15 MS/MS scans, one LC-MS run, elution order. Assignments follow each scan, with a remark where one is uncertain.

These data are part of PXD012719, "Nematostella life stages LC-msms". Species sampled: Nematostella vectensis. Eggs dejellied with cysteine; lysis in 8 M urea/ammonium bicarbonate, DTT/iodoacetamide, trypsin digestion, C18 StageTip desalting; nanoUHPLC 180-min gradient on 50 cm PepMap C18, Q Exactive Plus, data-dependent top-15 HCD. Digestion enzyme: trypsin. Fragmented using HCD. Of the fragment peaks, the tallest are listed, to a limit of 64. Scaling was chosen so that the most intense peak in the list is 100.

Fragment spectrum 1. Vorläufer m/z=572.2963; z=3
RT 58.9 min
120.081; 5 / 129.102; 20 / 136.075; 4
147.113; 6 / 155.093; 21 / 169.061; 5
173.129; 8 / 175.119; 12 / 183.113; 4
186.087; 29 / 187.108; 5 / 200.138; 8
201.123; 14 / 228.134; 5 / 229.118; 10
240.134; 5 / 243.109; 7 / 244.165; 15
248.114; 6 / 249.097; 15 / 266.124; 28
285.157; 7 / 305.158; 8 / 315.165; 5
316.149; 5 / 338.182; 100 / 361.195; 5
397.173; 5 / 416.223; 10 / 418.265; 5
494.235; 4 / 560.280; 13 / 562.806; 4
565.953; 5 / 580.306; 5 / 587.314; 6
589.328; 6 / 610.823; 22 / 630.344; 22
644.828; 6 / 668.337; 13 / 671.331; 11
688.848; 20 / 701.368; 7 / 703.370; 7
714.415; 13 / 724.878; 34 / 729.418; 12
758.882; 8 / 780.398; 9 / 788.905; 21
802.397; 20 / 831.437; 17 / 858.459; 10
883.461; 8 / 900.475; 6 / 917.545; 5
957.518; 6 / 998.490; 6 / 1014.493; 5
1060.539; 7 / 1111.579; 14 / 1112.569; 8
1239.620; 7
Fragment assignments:
- y1 +R, 175.12
- y2 +Y, 338.18
- y4++ +RD, 305.16
- y11++, 610.82
- y12++ +D, 668.34
- y13++ +I, 724.88
- y14++ +Q, 788.91
- b2 +HQ, 266.12
- b4 +ID, 494.24
- b13++, 688.85
- y14-NH3++, 780.40
- b2-H2O, 248.11
- b2-NH3, 249.10
- b3-H2O, 361.20
- precursor-H2O+++, 565.95
- internal GAG, 186.09
- internal ID-CO, 201.12
- internal VGA, 228.13
- internal ID, 229.12
- internal VGAG, 285.16
- immonium Y, 136.08
Matches:
  HQIDVGAGVIDRDYR isolated at M+1 | 99%
Elemental formula: C73H116N24O24; Matched intensity: 50%

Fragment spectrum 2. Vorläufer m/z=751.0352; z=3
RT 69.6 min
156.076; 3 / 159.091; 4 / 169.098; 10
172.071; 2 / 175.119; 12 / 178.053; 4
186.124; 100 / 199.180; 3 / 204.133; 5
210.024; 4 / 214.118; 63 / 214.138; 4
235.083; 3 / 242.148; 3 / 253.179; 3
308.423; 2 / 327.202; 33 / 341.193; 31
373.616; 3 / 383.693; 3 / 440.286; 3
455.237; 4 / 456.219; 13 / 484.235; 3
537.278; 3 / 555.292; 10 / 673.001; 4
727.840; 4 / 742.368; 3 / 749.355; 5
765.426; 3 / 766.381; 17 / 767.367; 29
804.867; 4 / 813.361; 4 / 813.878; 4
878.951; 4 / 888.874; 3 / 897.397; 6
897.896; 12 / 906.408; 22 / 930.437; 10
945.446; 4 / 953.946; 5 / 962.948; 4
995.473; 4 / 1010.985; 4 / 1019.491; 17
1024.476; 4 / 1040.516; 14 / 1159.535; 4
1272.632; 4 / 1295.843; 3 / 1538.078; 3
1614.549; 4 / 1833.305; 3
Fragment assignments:
- y2 +GK, 204.13
- y3 +H, 341.19
- y4 +N[+0.9840], 456.22
- y5 +V, 555.29
- y7 +PD, 767.37
- y8 +Y, 930.44
- y10 +TQ, 1159.54
- y13++ +HSA, 727.84
- y15++ +GN, 813.36
- y16++ +W, 906.41
- y17++ +I, 962.95
- y18++ +I, 1019.49
- b2 +NV, 214.12
- b3 +I, 327.20
- b4 +I, 440.29
- b18++, 1024.48
- y7-H2O, 749.36
- y16-H2O++, 897.40
- y16-NH3++, 897.90
- y17-H2O++, 953.95
- y18-NH3++, 1010.99
- a2, 186.12
- internal GN, 172.07
- immonium W, 159.09
Matches:
  NVIIWGNHSATQYPDVN[+0.9840]HGK | 95%
Elemental formula: C100H147N29O31; Matched intensity: 73%

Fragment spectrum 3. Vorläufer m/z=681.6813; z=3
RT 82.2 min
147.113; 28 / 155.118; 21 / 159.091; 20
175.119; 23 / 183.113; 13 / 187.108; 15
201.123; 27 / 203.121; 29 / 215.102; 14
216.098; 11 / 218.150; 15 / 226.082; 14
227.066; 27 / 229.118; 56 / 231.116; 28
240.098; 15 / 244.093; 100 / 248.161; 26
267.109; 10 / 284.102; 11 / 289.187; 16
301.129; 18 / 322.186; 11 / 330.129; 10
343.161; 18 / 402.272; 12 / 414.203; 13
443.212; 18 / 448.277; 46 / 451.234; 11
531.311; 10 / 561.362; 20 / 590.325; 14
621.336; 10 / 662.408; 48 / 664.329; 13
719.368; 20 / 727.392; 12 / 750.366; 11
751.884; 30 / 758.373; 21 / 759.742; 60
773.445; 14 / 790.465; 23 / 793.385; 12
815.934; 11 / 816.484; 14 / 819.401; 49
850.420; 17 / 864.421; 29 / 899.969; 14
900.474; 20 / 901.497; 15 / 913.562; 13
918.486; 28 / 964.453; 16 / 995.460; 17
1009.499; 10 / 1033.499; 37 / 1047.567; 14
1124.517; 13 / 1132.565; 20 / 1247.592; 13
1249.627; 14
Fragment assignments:
- y1 +K, 147.11
- y2 +T, 248.16
- y4 +SL, 448.28
- y5 +I, 561.36
- y6 +T, 662.41
- y7 +Q, 790.47
- y9 +EQ, 1047.57
- y13++, 758.37
- y16++ +VAI, 899.97
- b2 +DQ, 244.09
- b3 +V, 343.16
- b4 +A, 414.20
- b7 +IHE, 793.39
- b8 +A, 864.42
- b9 +M, 995.46
- b10 +E, 1124.52
- y7-NH3, 773.45
- y8-NH3, 901.50
- b2-H2O, 226.08
- b2-NH3, 227.07
- a2, 216.10
- internal IS-H2O, 183.11
- internal IS, 201.12
- internal HE, 267.11
- internal AIH, 322.19
- y16++ 13C, 900.47
Matches:
  DQVAIHEAMEQQTISLTK isolated at M+1 | 99%
Elemental formula: C86H144N24O31S; Matched intensity: 44%

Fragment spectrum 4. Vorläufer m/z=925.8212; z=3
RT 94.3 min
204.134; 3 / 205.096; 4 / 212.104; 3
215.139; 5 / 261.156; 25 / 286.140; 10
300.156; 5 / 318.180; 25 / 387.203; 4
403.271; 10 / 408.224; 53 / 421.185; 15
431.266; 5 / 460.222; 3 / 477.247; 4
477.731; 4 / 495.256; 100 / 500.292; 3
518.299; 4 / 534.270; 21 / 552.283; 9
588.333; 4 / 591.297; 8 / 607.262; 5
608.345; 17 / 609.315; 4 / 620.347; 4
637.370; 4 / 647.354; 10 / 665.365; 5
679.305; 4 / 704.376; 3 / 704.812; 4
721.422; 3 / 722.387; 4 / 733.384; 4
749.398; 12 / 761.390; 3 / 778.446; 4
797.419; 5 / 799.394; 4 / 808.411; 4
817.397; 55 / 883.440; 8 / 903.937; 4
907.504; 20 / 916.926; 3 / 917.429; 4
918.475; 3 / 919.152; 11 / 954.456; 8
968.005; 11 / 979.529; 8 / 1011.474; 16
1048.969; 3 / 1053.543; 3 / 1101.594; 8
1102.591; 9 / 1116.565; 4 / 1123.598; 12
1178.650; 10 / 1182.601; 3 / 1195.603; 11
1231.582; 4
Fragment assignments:
- y6, 607.26
- y8 +PI, 817.40
- y9 +H, 954.46
- y9++, 477.73
- y10 +G, 1011.47
- y12 +AL, 1195.60
- y23++, 1123.60
- b3 +ELG, 300.16
- b10, 1053.54
- b15++, 733.38
- y8-H2O, 799.39
- a2, 215.14
- precursor-H2O+++, 919.15
- internal GLD, 286.14
Matches:
  ELGLDPSKVNINGGAIALGHPIGASGC[+57.0215]R isolated at M+2 | 85%
Elemental formula: C118H197N37O38S; Matched intensity: 24%

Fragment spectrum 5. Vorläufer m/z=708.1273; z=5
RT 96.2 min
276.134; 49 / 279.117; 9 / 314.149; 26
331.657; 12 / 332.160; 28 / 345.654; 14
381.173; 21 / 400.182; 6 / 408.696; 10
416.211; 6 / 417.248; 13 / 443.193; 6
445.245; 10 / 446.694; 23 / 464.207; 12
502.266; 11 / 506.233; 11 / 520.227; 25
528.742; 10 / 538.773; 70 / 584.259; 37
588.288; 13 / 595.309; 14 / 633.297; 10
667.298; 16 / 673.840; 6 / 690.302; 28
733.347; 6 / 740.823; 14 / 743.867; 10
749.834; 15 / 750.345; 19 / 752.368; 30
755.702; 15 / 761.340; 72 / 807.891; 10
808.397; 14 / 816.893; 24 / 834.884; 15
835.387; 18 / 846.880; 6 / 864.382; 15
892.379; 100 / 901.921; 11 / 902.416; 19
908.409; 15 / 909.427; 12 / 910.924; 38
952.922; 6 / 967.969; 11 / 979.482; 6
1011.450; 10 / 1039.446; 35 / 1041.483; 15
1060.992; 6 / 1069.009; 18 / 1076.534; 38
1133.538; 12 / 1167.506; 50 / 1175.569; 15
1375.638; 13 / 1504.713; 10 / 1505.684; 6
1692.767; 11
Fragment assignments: none
Matches: no reliable match

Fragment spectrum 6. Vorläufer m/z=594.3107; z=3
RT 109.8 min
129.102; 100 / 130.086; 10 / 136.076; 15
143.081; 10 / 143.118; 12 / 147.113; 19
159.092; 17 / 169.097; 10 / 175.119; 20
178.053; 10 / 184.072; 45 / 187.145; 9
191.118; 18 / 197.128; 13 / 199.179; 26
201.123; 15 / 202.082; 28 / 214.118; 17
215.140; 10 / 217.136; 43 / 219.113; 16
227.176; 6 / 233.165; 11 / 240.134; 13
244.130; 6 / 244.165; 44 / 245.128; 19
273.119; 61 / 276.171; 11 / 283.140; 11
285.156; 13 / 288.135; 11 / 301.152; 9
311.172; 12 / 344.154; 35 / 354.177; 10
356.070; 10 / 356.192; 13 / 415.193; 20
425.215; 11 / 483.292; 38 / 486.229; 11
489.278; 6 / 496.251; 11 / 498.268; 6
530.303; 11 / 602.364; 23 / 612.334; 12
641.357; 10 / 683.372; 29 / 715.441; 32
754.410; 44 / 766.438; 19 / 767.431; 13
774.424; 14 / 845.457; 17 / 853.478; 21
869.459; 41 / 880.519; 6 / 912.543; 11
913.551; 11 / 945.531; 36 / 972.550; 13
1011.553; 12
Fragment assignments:
- y1 +K, 147.11
- y2 +P, 244.17
- y5 +PAA, 483.29
- y6 +E, 612.33
- y7 +A, 683.37
- y8 +A, 754.41
- y9 +V, 853.48
- y11 +SA, 1011.55
- b2 +[+43.0058]-SA, 202.08
- b3 +A, 273.12
- b4 +A, 344.15
- b5 +A, 415.19
- b6 +A, 486.23
- y1-H2O, 129.10
- y1-NH3, 130.09
- b2-H2O, 184.07
- internal AAA, 214.12
- internal PAA, 240.13
- internal AAAA, 285.16
- internal AAAS, 301.15
Matches:
  [+43.0058]-SAAAAAAAAASAVAAEPAAPK | 90%
Elemental formula: C75H125N23O27; Matched intensity: 47%

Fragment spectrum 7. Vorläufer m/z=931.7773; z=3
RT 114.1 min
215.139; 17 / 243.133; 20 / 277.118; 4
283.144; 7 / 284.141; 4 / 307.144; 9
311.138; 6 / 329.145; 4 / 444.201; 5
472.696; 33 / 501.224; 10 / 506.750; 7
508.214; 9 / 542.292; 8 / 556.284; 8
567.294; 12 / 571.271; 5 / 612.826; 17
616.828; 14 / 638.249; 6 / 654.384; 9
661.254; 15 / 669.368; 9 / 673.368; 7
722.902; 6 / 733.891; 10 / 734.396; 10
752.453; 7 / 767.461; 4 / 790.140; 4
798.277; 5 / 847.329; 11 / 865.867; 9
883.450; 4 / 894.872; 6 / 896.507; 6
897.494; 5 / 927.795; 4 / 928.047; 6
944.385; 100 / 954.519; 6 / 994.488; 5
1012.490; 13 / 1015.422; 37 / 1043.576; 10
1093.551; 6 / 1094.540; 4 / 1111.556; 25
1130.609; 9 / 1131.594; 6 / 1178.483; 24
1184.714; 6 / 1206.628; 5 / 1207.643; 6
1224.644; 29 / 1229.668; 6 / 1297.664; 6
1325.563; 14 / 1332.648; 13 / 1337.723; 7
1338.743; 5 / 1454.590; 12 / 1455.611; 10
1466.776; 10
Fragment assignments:
- y2 +C[+57.0215]K, 307.14
- y3 +H, 444.20
- y4 +G, 501.22
- y5 +C[+57.0215], 661.25
- y6 +W, 847.33
- y7 +P, 944.39
- y7++, 472.70
- y8 +A, 1015.42
- y8++, 508.21
- y9 +Y, 1178.48
- y10 +F, 1325.56
- y11 +E, 1454.59
- b2 +EI, 243.13
- b5 +VND, 571.27
- b9, 1012.49
- b9++, 506.75
- b10 +V, 1111.56
- b10++, 556.28
- b11 +L, 1224.64
- b11++, 612.83
- b12 +I, 1337.72
- b12++, 669.37
- b13 +E, 1466.78
- b13++, 733.89
- b9-H2O, 994.49
- b10-H2O, 1093.55
- b10-NH3, 1094.54
- b11-H2O, 1206.63
- a2, 215.14
- internal EF, 277.12
- internal FY-CO, 283.14
- internal PW, 284.14
- internal FY, 311.14
- internal VND, 329.15
- internal PWC[+57.0215]GH, 638.25
- internal PTKDVL, 654.38
- internal PWC[+57.0215]GHC[+57.0215], 798.28
- b13++ 13C, 734.40
Matches:
  EIVNDPTKDVLIEFYAPWC[+57.0215]GHC[+57.0215]K isolated at M+2 | 99%
Elemental formula: C126H187N31O37S2; Matched intensity: 74%

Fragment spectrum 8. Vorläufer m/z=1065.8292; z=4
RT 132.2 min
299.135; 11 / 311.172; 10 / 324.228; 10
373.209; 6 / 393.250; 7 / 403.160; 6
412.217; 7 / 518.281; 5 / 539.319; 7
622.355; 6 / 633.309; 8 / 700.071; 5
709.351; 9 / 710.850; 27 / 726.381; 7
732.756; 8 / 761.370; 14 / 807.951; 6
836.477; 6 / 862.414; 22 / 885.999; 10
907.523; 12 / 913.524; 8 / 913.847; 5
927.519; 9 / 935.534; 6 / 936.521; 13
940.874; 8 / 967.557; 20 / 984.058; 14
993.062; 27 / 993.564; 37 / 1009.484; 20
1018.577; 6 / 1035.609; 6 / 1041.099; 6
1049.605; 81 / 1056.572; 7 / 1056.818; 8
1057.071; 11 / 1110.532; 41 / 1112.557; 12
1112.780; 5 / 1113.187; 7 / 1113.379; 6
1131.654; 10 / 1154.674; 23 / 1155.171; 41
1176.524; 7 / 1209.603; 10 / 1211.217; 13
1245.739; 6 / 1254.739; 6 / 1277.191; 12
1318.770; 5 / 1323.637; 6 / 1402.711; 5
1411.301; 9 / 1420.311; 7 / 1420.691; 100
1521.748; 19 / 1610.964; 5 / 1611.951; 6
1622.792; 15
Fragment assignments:
- y4, 518.28
- y5 +D, 633.31
- y6 +Q, 761.37
- y7 +T, 862.41
- y8 +F, 1009.48
- y9 +T, 1110.53
- y10 +V, 1209.60
- y11 +N, 1323.64
- y12 +P, 1420.69
- y12++, 710.85
- y13 +T, 1521.75
- y14 +T, 1622.79
- b7, 726.38
- b9 +KI, 967.56
- b16++, 807.95
- b18++ +GV, 886.00
- b19++ +T, 936.52
- b20++ +I, 993.06
- b21++ +L, 1049.61
- b21+++, 700.07
- b23++ +PL, 1154.67
- b24++ +L, 1211.22
- b25++ +S, 1254.74
- b26++ +Q, 1318.77
- b7-NH3, 709.35
- b19-H2O++, 927.52
- b20-H2O++, 984.06
- b21-NH3++, 1041.10
- b25-H2O++, 1245.74
- b28-NH3++, 1411.30
- internal PNV, 311.17
- internal ILP, 324.23
- internal TPNV, 412.22
- internal PLLSQ, 539.32
- b20++ 13C, 993.56
- b23++ 13C, 1155.17
Matches:
  GLDVNNIKIPVIGGHSGVTILPLLSQTTPNVTFTQDELEK isolated at M+2 | 95%
Elemental formula: C190H313N49O61; Matched intensity: 76%

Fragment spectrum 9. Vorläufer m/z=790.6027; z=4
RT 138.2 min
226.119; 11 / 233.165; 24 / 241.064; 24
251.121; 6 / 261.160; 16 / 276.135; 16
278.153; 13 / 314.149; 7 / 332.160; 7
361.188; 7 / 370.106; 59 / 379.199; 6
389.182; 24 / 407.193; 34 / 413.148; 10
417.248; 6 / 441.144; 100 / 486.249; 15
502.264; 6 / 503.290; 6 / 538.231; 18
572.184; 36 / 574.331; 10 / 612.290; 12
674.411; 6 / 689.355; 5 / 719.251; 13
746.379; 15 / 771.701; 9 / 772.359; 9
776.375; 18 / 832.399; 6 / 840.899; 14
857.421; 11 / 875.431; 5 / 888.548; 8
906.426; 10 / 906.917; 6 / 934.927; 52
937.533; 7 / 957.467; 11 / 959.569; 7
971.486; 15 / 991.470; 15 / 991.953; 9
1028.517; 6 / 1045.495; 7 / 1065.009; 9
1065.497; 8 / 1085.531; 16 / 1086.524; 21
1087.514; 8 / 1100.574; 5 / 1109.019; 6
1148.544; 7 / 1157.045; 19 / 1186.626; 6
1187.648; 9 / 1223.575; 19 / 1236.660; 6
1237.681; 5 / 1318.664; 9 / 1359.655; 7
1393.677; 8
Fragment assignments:
- y2 +MK, 278.15
- y8, 957.47
- y10 +HE, 1223.58
- y10++, 612.29
- y12 +GI, 1393.68
- y14++ +SA, 776.38
- y15++ +E, 840.90
- y16++ +M, 906.43
- y17++ +G, 934.93
- y18++ +L, 991.47
- y19++ +F, 1065.01
- y21++ +PS, 1157.05
- y21+++, 771.70
- b2 +C[+39.9949]P, 241.06
- b3 +E, 370.11
- b4 +A, 441.14
- b5 +M, 572.18
- b6 +F, 719.25
- y21-NH3++, 1148.54
- a4, 413.15
- internal QP, 226.12
- internal FL-CO, 233.17
- internal FL, 261.16
- internal FQ, 276.14
- internal PSF-H2O, 314.15
- internal PSF, 332.16
- internal PSFLG, 502.26
Matches:
  C[+39.9949]PEAMFQPSFLGMESAGIHETTYNSIMK | 75%

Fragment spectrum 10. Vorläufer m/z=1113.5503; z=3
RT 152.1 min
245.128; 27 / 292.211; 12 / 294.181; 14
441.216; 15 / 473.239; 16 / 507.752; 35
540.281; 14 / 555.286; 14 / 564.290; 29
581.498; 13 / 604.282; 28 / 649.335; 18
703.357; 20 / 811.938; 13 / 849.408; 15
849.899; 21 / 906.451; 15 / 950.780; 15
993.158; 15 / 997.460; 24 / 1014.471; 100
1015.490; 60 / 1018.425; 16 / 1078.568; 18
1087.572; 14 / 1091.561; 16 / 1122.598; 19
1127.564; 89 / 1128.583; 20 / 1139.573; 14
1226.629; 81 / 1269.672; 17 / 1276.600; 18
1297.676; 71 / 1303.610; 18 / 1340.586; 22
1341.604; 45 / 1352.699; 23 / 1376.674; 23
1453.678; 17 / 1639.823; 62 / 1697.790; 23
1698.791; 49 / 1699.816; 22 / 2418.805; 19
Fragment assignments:
- y2 +FK, 294.18
- y3 +M[+15.9949], 441.22
- y4 +Y, 604.28
- y5 +V, 703.36
- y7 +YM, 997.46
- y10 +DLD, 1340.59
- y11 +I, 1453.68
- y13 +PF, 1697.79
- y13++, 849.41
- b9, 1014.47
- b9++, 507.75
- b10 +I, 1127.56
- b10++, 564.29
- b11 +V, 1226.63
- b12 +A, 1297.68
- b12++, 649.34
- b15 +IND, 1639.82
- b5-NH3, 540.28
- b10-H2O++, 555.29
- a12, 1269.67
- internal PF, 245.13
- internal DPFI, 473.24
- y13 13C, 1698.79
Matches:
  ASLERDDVQIVAINDPFIDLDYMVYM[+15.9949]FK isolated at M+2 | 90%
Elemental formula: C151H230N34O47S2; Matched intensity: 64%

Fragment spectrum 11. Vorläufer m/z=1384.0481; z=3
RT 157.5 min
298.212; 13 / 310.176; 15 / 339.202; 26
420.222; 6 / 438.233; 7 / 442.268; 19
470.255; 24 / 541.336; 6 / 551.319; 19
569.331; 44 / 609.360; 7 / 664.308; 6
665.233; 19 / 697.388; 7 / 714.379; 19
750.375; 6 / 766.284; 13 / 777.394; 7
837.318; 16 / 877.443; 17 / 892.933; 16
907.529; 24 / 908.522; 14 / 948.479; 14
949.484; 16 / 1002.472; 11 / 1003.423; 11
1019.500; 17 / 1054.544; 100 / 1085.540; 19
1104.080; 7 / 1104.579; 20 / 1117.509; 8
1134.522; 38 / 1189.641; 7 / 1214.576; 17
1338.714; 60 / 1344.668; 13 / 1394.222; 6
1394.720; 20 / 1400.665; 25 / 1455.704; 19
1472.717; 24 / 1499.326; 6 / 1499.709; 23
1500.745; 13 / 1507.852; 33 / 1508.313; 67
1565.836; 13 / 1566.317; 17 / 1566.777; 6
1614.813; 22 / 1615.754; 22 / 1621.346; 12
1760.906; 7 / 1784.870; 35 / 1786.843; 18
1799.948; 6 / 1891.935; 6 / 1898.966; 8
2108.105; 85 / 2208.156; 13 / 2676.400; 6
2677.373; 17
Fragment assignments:
- y2 +YK, 310.18
- y3 +Q, 438.23
- y4 +L, 551.32
- y5 +Y, 714.38
- y6 +Y, 877.44
- y7 +A, 948.48
- y8 +H, 1085.54
- y9 +E, 1214.58
- y10 +W, 1400.67
- y11++ +V, 750.38
- y14 +GID, 1784.87
- y14++, 892.93
- y15++ +L, 949.48
- y17 +PL, 2108.11
- y17++, 1054.54
- y18++ +V, 1104.08
- y23, 2676.40
- y23++, 1338.71
- b3 +LAI, 298.21
- b7, 777.39
- b9 +NQ, 1019.50
- b10 +D, 1134.52
- b12 +PL, 1344.67
- b13 +Q, 1472.72
- y3-H2O, 420.22
- y24-NH3++, 1394.22
- b9-NH3, 1002.47
- b10-NH3, 1117.51
- b13-NH3, 1455.70
- internal PLQ, 339.20
- internal PTTGLV, 569.33
- internal PLLGID, 609.36
- y18++ 13C, 1104.58
- y24-NH3++ 13C, 1394.72
Matches:
  LAIATC[+57.0215]FNQDPLQPTTGLVPLLGIDVWEHAYYLQYK isolated at M+2 | 98%
Elemental formula: C194H291N45O54S; Matched intensity: 62%

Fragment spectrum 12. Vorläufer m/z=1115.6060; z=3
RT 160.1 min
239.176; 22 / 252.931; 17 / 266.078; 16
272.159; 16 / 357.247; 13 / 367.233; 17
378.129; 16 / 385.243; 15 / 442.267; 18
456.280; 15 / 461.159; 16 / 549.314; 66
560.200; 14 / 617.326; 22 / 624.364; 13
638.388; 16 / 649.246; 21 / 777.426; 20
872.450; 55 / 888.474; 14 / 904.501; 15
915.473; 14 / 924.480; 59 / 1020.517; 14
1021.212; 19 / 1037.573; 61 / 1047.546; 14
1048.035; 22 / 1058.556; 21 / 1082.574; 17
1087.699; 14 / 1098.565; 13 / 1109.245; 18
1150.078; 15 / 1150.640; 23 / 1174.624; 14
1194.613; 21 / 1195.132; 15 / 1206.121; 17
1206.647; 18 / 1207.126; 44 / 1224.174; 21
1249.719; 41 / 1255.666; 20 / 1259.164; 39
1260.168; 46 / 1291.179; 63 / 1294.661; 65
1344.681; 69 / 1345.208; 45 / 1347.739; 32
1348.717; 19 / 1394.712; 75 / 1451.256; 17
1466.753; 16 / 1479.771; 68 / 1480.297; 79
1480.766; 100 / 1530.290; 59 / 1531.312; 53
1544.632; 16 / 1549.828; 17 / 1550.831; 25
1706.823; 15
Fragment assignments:
- y4, 549.31
- y6 +ID, 777.43
- y7 +F, 924.48
- y8 +L, 1037.57
- y9 +L, 1150.64
- y10 +V, 1249.72
- y13 +GQD, 1549.83
- y19++, 1194.61
- y20++ +E, 1259.16
- y21++ +A, 1294.66
- y23++ +TV, 1394.71
- y24++ +L, 1451.26
- y25++ +G, 1479.77
- y26++ +T, 1530.29
- b4, 385.24
- b5 +G, 442.27
- b19++, 1047.55
- y11-NH3, 1347.74
- b4-H2O, 367.23
- b7-H2O, 638.39
- b16-H2O++, 888.47
- a4, 357.25
- precursor-NH3+++, 1109.25
- internal LTG, 272.16
- y13 13C, 1550.83
Matches:
  VALTGLTVAEYFRDKEGQDVLLFIDNIFR isolated at M+2 | 90%
Elemental formula: C154H240N38O45; Matched intensity: 44%

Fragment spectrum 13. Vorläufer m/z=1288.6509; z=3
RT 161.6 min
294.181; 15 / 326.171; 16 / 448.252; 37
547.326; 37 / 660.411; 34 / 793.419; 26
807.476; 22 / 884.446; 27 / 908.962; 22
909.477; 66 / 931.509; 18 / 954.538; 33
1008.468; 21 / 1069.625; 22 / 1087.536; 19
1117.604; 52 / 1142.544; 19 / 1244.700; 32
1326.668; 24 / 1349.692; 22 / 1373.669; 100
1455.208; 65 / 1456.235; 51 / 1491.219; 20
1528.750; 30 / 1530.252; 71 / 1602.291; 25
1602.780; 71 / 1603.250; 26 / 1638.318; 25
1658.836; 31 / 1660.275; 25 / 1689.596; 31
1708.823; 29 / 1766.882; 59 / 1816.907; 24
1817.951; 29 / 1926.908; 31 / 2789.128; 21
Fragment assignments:
- y2 +FK, 294.18
- y6, 793.42
- y9 +FSD, 1142.54
- y11 +IA, 1326.67
- y15, 1766.88
- y16 +C[+57.0215], 1926.91
- y23++, 1373.67
- y24++ +Y, 1455.21
- y25++ +F, 1528.75
- y26++ +F, 1602.29
- y27++ +L, 1658.84
- b4, 448.25
- b5 +V, 547.33
- b6 +L, 660.41
- b7 +F, 807.48
- b8 +F, 954.54
- b9 +Y, 1117.60
- internal PLD, 326.17
- y26++ 13C, 1602.78
Matches:
  GKYVVLFFYPLDFTFVC[+57.0215]PTEIIAFSDRVDEFK isolated at M+1 | 90%
Elemental formula: C187H268N38O49S; Matched intensity: 55%

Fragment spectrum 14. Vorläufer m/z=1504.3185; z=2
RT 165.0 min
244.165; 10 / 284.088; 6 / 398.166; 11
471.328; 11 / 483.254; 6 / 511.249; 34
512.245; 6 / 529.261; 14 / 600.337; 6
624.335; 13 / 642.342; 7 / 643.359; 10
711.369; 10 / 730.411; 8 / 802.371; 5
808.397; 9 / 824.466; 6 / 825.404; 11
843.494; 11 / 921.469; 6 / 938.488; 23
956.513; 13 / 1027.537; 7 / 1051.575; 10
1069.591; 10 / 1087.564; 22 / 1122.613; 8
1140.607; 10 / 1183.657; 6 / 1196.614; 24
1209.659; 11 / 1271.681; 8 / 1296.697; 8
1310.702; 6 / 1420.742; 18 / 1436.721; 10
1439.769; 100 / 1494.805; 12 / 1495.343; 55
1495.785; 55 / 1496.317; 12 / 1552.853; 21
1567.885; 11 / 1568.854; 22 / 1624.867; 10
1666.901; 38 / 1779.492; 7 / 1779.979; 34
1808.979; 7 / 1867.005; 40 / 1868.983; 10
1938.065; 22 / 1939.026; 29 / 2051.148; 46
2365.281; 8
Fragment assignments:
- y2 +PK, 244.17
- y4 +KV, 471.33
- y7 +SGD, 730.41
- y8 +L, 843.49
- y10 +ED, 1087.56
- y12 +AI, 1271.68
- y14 +PA, 1439.77
- y15 +L, 1552.85
- y16 +N, 1666.90
- y17 +L, 1779.98
- y18 +S, 1867.01
- y19 +A, 1938.07
- y20 +L, 2051.15
- y23 +NSI, 2365.28
- b5, 529.26
- b6 +I, 642.34
- b9 +NSI, 956.51
- b10 +L, 1069.59
- b11 +A, 1140.61
- b15, 1567.89
- b4-H2O, 398.17
- b5-H2O, 511.25
- b6-H2O, 624.34
- b8-H2O, 825.40
- b9-H2O, 938.49
- b10-H2O, 1051.58
- b11-H2O, 1122.61
- b12-H2O, 1209.66
- precursor-H2O++, 1494.81
Matches:
  EGTQLINSILASLNLPAAIEDLSGDKVPK isolated at M+1 | 99%
Elemental formula: C132H224N34O45; Matched intensity: 62%

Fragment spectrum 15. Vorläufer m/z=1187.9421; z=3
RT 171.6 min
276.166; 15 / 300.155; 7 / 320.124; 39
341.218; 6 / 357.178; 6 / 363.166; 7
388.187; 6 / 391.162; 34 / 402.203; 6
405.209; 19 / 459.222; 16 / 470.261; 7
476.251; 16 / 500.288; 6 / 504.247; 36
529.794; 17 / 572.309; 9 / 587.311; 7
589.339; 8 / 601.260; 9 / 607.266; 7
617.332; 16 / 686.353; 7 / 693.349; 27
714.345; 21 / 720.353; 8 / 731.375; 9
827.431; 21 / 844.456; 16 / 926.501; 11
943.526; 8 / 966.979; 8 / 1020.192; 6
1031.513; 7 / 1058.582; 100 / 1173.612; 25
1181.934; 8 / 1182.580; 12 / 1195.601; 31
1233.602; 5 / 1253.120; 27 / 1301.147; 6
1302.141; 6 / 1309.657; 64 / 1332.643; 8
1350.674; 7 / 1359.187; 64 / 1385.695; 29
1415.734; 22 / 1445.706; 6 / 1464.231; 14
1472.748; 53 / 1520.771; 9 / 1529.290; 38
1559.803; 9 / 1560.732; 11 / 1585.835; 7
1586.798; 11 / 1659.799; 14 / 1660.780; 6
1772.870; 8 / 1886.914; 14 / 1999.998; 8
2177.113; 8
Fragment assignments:
- y2 +TR, 276.17
- y3 +E, 405.21
- y5 +SD, 607.27
- y6 +L, 720.35
- y9 +PLK, 1058.58
- y9++, 529.79
- y10 +D, 1173.61
- y10++, 587.31
- y12 +PD, 1385.70
- y12++, 693.35
- y16++, 966.98
- y17++ +E, 1031.51
- y20++ +NTI, 1195.60
- y21++ +D, 1253.12
- y22++ +L, 1309.66
- y23++ +V, 1359.19
- y24++ +L, 1415.73
- y25++ +N, 1472.75
- y26++ +L, 1529.29
- y27++ +L, 1585.84
- b3 +GFD, 320.12
- b4 +A, 391.16
- b5 +L, 504.25
- b6 +L, 617.33
- b7 +N, 731.38
- b8 +L, 844.46
- b9 +V, 943.53
- y3-NH3, 388.19
- y22-NH3++, 1301.15
- y23-NH3++, 1350.67
- y25-NH3++, 1464.23
- y26-NH3++, 1520.77
- b7-NH3, 714.35
- b8-NH3, 827.43
- b9-NH3, 926.50
- a4, 363.17
- a5, 476.25
- a6, 589.34
- precursor-NH3+++, 1181.93
- internal DAL, 300.16
- internal LLN, 341.22
Matches:
  GFDALLNLVLDNTIEYLRDPDDPLKLSDETR isolated at M+1 | 99%
Elemental formula: C157H250N40O54; Matched intensity: 82%